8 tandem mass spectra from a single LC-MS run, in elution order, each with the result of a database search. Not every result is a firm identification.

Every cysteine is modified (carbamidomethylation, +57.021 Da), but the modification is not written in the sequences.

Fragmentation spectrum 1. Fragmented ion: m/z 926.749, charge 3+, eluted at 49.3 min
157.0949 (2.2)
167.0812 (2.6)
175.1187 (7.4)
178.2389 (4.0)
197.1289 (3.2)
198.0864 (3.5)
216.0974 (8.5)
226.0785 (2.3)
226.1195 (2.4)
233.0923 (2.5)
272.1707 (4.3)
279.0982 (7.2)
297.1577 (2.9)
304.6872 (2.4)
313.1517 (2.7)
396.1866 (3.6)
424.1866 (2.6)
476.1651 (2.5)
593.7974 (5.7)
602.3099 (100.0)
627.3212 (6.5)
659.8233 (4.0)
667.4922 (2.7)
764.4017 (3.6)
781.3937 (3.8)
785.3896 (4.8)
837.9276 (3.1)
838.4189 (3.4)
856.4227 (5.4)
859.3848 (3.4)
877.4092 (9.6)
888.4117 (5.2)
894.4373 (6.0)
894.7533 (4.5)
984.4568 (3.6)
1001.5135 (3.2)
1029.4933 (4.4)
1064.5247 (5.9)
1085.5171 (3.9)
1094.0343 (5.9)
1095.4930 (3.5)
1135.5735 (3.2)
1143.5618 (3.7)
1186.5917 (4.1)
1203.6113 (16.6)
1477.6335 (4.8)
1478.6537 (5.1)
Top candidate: YDSQLS[Phospho]SNEEKVDPGERPESYLR (prob. 55%); YDSQLSS[Phospho]NEEKVDPGERPESYLR (prob. 30%); YDS[Phospho]QLSSNEEKVDPGERPESYLR (prob. 5%)
Precursor neutral mass: 2777.225 Da
Annotation (first sequence):
| m/z | ion |
|---|---|
| 175.1187 | y1 |
| 764.4017 | y6 |
| 1203.6113 | y10 |
| 602.3099 | y10++ |
| 659.8233 | y11++ |
| 837.9276 | y14++ |
| 279.0982 | b2 |
| 1186.5917 | y10-NH3 |
| 593.7974 | y10-NH3++ |
| 1094.0343 | y19-H3PO4++ |
| 1477.6335 | b13-H3PO4 |
| 198.0864 | int SQ-H2O |
| 216.0974 | int SQ |

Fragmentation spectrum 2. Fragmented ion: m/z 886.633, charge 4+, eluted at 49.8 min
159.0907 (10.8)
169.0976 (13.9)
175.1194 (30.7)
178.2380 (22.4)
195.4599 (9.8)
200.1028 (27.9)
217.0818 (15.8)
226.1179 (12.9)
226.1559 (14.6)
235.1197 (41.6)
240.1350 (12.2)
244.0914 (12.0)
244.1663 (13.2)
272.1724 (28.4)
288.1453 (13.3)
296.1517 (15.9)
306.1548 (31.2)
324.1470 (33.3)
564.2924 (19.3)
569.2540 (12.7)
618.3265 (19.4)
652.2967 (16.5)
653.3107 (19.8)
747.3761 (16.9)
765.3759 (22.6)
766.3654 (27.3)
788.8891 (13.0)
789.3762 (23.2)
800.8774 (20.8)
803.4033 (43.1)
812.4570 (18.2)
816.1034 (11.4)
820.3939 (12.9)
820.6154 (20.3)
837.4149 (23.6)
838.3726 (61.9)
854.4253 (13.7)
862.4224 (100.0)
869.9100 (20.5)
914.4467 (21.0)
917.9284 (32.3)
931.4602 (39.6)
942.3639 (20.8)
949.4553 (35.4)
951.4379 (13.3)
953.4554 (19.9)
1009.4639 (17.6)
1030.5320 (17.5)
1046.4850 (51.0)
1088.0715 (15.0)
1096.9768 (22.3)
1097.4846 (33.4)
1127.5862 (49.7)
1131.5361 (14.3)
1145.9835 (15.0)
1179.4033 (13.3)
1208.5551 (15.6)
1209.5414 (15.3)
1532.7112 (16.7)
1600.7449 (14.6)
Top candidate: APHWTSASLT[Phospho]EAAAHPHS[Phospho]PEMKDQGGAGEGLSR (prob. 40%); APHWTS[Phospho]ASLTEAAAHPHS[Phospho]PEMKDQGGAGEGLSR (prob. 25%); APHWTSAS[Phospho]LTEAAAHPHS[Phospho]PEMKDQGGAGEGLSR (prob. 15%); APHWT[Phospho]SASLTEAAAHPHS[Phospho]PEMKDQGGAGEGLSR (prob. 5%)
Precursor neutral mass: 3542.503 Da
Annotation (first sequence):
| m/z | ion |
|---|---|
| 175.1194 | y1 |
| 618.3265 | y6 |
| 803.4033 | y9 |
| 931.4602 | y10 |
| 1046.4850 | y11 |
| 653.3107 | y13++ |
| 766.3654 | y15++ |
| 169.0976 | b2 |
| 306.1548 | b3 |
| 838.3726 | b8 |
| 914.4467 | y10-NH3 |
| 1600.7449 | y16-H3PO4 |
| 800.8774 | y16-H3PO4++ |
| 917.9284 | y18-H3PO4++ |
| 1097.4846 | y21-H2O++ |
| 288.1453 | b3-H2O |
| 244.0914 | int GEG |
| 159.0907 | imm W |

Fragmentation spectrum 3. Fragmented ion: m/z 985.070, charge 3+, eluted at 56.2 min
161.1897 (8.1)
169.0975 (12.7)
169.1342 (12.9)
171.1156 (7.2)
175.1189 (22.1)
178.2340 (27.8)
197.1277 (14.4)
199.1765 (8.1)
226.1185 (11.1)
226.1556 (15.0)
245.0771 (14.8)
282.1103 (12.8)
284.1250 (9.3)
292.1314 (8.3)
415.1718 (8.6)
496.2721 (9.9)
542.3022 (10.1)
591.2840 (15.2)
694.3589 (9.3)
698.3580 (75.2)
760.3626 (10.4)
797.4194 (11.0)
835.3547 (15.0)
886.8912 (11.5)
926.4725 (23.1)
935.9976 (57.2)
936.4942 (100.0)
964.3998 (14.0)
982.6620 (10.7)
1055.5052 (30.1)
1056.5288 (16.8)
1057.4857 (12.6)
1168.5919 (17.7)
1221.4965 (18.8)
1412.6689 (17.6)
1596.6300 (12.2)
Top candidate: HNYS[Phospho]QDAADACDIDEIEEVPTTSHR (prob. 85%); another sequence or form (prob. 15%)
Modified residues: phosphorylation on S4; Formula: C117H178N35O51PS; Bonds covered: 8 of 24; Precursor neutral mass: 2952.188 Da
Annotation:
| m/z | ion |
|---|---|
| 175.1189 | y1 |
| 698.3580 | y6 |
| 797.4194 | y7 |
| 926.4725 | y8 |
| 1055.5052 | y9 |
| 1168.5919 | y10 |
| 1412.6689 | y12 |
| 415.1718 | b3 |

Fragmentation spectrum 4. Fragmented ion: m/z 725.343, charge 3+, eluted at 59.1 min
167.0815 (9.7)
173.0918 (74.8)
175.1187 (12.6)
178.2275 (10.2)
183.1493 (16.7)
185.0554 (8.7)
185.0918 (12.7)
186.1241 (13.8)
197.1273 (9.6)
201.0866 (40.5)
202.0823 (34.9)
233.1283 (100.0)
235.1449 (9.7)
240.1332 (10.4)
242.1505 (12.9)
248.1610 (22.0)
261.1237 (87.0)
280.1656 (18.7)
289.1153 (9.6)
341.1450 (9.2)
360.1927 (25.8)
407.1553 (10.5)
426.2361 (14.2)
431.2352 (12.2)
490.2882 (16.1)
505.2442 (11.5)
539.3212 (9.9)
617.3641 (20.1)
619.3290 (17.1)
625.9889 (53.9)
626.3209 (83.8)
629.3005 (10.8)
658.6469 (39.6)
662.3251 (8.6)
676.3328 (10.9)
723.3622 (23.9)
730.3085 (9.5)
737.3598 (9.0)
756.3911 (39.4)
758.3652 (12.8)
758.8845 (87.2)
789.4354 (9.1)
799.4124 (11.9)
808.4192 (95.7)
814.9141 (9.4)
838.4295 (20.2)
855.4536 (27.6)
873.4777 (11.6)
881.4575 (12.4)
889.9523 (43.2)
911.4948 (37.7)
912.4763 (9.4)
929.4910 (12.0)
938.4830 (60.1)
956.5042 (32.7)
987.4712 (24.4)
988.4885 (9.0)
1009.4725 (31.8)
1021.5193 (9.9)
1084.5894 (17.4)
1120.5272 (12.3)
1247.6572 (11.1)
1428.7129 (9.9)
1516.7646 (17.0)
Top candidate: AEPYVAS[Phospho]EYKTVHEELTK (prob. 99%)
Modified residues: phosphorylation on S7; Formula: C94H145N22O35P; Bonds covered: 9 of 17; Precursor neutral mass: 2173.007 Da
Annotation:
| m/z | ion |
|---|---|
| 248.1610 | y2 |
| 490.2882 | y4 |
| 619.3290 | y5 |
| 756.3911 | y6 |
| 855.4536 | y7 |
| 956.5042 | y8 |
| 1084.5894 | y9 |
| 1247.6572 | y10 |
| 987.4712 | y16++ |
| 658.6469 | y16+++ |
| 201.0866 | b2 |
| 838.4295 | y7-NH3 |
| 938.4830 | y8-H2O |
| 723.3622 | y12-H3PO4++ |
| 1516.7646 | y13-H3PO4 |
| 758.8845 | y13-H3PO4++ |
| 808.4192 | y14-H3PO4++ |
| 889.9523 | y15-H3PO4++ |
| 1120.5272 | b10-H3PO4 |
| 173.0918 | a2 |
| 233.1283 | int PY-CO |
| 261.1237 | int PY |
| 360.1927 | int PYV |

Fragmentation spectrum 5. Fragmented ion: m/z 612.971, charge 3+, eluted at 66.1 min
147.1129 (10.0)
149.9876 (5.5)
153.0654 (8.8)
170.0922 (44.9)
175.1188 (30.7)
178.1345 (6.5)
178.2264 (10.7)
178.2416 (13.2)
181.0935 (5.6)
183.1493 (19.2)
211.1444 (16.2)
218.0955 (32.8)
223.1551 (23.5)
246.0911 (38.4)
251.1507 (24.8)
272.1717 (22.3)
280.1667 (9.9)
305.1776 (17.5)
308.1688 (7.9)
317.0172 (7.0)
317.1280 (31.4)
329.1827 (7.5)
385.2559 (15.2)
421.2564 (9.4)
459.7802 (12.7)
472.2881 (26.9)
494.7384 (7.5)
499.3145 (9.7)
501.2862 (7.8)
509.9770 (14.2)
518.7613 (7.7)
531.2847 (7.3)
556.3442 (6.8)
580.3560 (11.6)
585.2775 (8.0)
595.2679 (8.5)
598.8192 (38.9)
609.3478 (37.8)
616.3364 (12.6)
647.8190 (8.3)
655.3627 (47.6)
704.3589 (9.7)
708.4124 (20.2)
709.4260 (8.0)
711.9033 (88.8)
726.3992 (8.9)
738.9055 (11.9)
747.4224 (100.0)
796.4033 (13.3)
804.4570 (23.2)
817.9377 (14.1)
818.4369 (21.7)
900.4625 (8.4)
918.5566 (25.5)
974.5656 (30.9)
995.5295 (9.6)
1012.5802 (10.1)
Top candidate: NMALLSQLYHS[Phospho]PARR (prob. 65%); NMALLS[Phospho]QLYHSPARR (prob. 25%)
Precursor neutral mass: 1835.891 Da
Annotation (first sequence):
| m/z | ion |
|---|---|
| 175.1188 | y1 |
| 499.3145 | y4 |
| 647.8190 | y10++ |
| 704.3589 | y11++ |
| 796.4033 | y13++ |
| 246.0911 | b2 |
| 317.1280 | b3 |
| 598.8192 | y10-H3PO4++ |
| 655.3627 | y11-H3PO4++ |
| 711.9033 | y12-H3PO4++ |
| 747.4224 | y13-H3PO4++ |
| 218.0955 | a2 |
| 329.1827 | int LSQ |

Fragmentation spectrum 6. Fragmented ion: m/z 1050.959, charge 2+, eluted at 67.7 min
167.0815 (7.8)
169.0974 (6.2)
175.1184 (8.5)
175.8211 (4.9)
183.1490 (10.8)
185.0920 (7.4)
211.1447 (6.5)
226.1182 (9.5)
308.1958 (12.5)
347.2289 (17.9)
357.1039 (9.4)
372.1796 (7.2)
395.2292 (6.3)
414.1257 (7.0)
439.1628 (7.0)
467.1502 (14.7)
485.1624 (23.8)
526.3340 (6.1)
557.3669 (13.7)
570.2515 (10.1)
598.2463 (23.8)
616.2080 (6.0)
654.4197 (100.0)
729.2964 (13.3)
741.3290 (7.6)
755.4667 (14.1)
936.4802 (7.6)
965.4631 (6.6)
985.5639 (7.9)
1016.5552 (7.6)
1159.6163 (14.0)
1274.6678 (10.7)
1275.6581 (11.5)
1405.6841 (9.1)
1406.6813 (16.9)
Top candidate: AGS[Phospho]DGDIMDSSTETPPISIK (prob. 90%)
Modified residues: phosphorylation on S3; Formula: C83H138N21O38PS; Bonds covered: 8 of 19; Precursor neutral mass: 2099.903 Da
Annotation:
| m/z | ion |
|---|---|
| 347.2289 | y3 |
| 557.3669 | y5 |
| 654.4197 | y6 |
| 755.4667 | y7 |
| 985.5639 | y9 |
| 1159.6163 | y11 |
| 1274.6678 | y12 |
| 1405.6841 | y13 |
| 485.1624 | b6-H3PO4 |
| 598.2463 | b7-H3PO4 |
| 729.2964 | b8-H3PO4 |
| 183.1490 | int PI-CO |
| 211.1447 | int PI |
| 308.1958 | int PPI |
| 395.2292 | int PPIS |

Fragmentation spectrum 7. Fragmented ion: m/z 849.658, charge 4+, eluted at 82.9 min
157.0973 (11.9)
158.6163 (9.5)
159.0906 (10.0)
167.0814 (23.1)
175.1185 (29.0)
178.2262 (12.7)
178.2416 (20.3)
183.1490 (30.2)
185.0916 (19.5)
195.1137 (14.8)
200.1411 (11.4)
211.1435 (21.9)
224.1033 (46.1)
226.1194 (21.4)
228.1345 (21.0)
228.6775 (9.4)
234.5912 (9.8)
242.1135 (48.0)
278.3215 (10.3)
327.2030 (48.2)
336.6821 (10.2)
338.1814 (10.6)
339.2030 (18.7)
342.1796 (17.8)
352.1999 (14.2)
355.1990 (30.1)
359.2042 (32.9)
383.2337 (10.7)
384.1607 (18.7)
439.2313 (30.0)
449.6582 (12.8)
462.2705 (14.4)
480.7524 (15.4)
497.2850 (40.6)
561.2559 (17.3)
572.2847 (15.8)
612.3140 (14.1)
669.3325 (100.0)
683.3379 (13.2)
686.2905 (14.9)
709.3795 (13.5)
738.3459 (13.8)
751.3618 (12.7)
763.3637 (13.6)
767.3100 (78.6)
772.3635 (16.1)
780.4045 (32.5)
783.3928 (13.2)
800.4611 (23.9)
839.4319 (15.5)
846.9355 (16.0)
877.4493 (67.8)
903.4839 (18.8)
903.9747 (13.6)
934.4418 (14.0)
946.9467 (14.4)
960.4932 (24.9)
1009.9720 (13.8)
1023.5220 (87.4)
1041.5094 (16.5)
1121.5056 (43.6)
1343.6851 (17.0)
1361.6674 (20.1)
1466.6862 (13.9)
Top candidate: LNNLS[Phospho]PASHLASSSPPPGLPSGLPSGLPSGS[Phospho]PSR (prob. 45%); LNNLS[Phospho]PASHLASSSPPPGLPSGLPSGLPS[Phospho]GSPSR (prob. 10%); LNNLSPASHLASSS[Phospho]PPPGLPSGLPSGLPSGS[Phospho]PSR (prob. 10%); LNNLSPAS[Phospho]HLASSSPPPGLPSGLPSGLPSGS[Phospho]PSR (prob. 5%); another sequence or form (prob. 30%)
Precursor neutral mass: 3394.603 Da
Annotation (first sequence):
| m/z | ion |
|---|---|
| 175.1185 | y1 |
| 359.2042 | y3 |
| 767.3100 | y7 |
| 384.1607 | y7++ |
| 1121.5056 | y11 |
| 561.2559 | y11++ |
| 738.3459 | y15++ |
| 228.1345 | b2 |
| 342.1796 | b3 |
| 572.2847 | y6-H3PO4 |
| 669.3325 | y7-H3PO4 |
| 839.4319 | y9-H3PO4 |
| 1023.5220 | y11-H3PO4 |
| 1361.6674 | b14-H3PO4 |
| 960.4932 | b20-H3PO4++ |
| 200.1411 | a2 |
| 224.1033 | int PSG-H2O |
| 242.1135 | int PSG |
| 338.1814 | int SHL |
| 355.1990 | int GLPS |
| 462.2705 | int PPPGL |

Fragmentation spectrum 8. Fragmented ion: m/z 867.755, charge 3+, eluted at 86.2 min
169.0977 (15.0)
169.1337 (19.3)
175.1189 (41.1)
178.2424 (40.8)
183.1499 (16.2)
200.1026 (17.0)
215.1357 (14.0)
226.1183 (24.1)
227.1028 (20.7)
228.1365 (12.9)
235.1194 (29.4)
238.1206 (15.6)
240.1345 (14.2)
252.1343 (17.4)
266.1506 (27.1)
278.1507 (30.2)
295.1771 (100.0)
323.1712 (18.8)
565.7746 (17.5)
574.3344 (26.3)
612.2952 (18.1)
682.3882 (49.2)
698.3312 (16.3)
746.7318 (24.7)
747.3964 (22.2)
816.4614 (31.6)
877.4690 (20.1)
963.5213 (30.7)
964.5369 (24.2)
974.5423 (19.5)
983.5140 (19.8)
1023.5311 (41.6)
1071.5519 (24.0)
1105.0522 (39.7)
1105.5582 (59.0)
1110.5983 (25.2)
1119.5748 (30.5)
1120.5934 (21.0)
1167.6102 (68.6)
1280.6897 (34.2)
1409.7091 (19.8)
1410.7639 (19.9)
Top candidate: S[Phospho]PKPGPAPHDQELGFFLETGLQR (prob. 90%)
Modified residues: phosphorylation on S1; Formula: C114H174N31O37P; Bonds covered: 8 of 22; Precursor neutral mass: 2600.243 Da
Annotation:
| m/z | ion |
|---|---|
| 175.1189 | y1 |
| 574.3344 | y5 |
| 816.4614 | y7 |
| 963.5213 | y8 |
| 1110.5983 | y9 |
| 1167.6102 | y10 |
| 1280.6897 | y11 |
| 1105.0522 | y20++ |
| 295.1771 | b3-H3PO4 |
| 612.2952 | b12-H3PO4++ |
| 226.1183 | int GPA |
| 252.1343 | int PGP |
| 266.1506 | int PAP |
| 323.1712 | int PGPA |
| 1105.5582 | y20++ M+1 |

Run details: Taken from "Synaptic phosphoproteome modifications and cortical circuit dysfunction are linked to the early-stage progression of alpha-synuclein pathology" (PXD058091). Sample origin: Mus musculus. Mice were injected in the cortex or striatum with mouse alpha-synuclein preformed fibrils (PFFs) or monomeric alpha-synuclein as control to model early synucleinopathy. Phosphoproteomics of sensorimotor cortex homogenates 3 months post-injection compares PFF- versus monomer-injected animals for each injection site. Recorded for this sample: strain: C57; material: sensorimotor cortex homogenate; treatment: monomeric alpha-synuclein (control); time: 3 months post-injection; extract: phosphopeptide enrichment (PolyMAC). Protease for the digest: trypsin. Instrument and fragmentation method: Orbitrap Fusion Lumos, HCD.